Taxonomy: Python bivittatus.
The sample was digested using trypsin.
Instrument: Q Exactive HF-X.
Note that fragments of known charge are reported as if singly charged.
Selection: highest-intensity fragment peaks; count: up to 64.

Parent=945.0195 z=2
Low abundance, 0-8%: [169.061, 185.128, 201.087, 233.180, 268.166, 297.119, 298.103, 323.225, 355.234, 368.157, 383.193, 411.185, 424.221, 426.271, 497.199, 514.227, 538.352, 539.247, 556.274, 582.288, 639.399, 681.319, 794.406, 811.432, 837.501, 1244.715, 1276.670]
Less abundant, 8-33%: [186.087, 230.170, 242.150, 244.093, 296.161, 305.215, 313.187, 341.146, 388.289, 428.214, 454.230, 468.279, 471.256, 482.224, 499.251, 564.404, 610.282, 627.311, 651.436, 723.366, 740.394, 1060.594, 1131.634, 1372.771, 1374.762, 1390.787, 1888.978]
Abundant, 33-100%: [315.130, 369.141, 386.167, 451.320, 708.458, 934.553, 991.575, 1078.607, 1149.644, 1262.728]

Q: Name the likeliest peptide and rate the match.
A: ANEAIQLASGPEGSLK(tmtpro)
Probability: 98%

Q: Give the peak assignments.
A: 451.320 -> y1 | 564.404 -> y2 | 651.436 -> y3 | 708.458 -> y4 | 837.501 -> y5 | 934.553 -> y6 | 991.575 -> y7 | 1078.607 -> y8 | 1149.644 -> y9 | 1262.728 -> y10 | 1390.787 -> y11 | 186.087 -> b2 | 315.130 -> b3 | 386.167 -> b4 | 499.251 -> b5 | 627.311 -> b6 | 740.394 -> b7 | 811.432 -> b8 | 1060.594 -> y8-18 | 1131.634 -> y9-18 | 1244.715 -> y10-18 | 1372.771 -> y11-18 | 169.061 -> b2-17 | 297.119 -> b3-18 | 298.103 -> b3-17 | 368.157 -> b4-18 | 369.141 -> b4-17 | 482.224 -> b5-17 | 610.282 -> b6-17 | 723.366 -> b7-17 | 794.406 -> b8-17 | 471.256 -> a5 | 185.128 -> int(AI) | 201.087 -> int(EA) | 242.150 -> int(IQ) | 244.093 -> int(NE) | 313.187 -> int(AIQ) | 341.146 -> int(GPEG) | 355.234 -> int(IQL) | 426.271 -> int(AIQL) | 428.214 -> int(NEAI) | 305.215 -> cleaved tag

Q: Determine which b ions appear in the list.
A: b2, b3, b4, b5, b6, b7 and b8.